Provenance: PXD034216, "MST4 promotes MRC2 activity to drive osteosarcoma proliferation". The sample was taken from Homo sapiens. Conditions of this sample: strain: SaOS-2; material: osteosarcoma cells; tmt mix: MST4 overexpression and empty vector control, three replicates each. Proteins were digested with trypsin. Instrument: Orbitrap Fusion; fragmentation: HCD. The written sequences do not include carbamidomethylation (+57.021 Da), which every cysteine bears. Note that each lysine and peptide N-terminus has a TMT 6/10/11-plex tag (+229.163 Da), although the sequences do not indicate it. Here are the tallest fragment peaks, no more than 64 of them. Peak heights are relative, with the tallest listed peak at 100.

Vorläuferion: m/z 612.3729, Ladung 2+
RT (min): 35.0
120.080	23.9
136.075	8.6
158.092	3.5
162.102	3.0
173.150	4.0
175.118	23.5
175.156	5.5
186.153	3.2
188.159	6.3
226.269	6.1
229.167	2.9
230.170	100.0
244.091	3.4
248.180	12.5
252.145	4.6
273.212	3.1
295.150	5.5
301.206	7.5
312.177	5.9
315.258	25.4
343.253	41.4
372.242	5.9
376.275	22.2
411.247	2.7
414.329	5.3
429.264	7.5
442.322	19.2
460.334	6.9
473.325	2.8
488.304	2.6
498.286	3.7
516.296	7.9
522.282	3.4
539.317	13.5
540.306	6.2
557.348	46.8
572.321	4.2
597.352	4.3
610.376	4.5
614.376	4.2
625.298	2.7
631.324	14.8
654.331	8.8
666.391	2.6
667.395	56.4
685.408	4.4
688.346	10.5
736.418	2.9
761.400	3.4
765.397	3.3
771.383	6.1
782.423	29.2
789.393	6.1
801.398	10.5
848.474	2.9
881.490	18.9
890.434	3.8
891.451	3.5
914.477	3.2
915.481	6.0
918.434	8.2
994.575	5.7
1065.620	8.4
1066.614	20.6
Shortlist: {"IVN[Deamidated]GAYK": "99%"}
Elemental formula: C51[13C]8H96N10[15N]2O15; Calculated mass: 1222.7327 Da; Mass error: -1.2 ppm; Matched intensity: 55%; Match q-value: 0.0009; Protein's organism: Homo sapiens; Neutral mass: 1222.731 Da
Identified fragments: 136.075: imm(Y) | 230.170: cleaved tag | 244.091: N[Deamidated]GA internal | 315.258: a1 | 343.253: b1 | 376.275: y1 | 414.329: a2 | 442.322: b2 | 557.348: b3 | 610.376: y3 | 667.395: y4 | 685.408: b5 | 765.397: y5-NH3 | 782.423: y5 | 848.474: b6 | 881.490: y6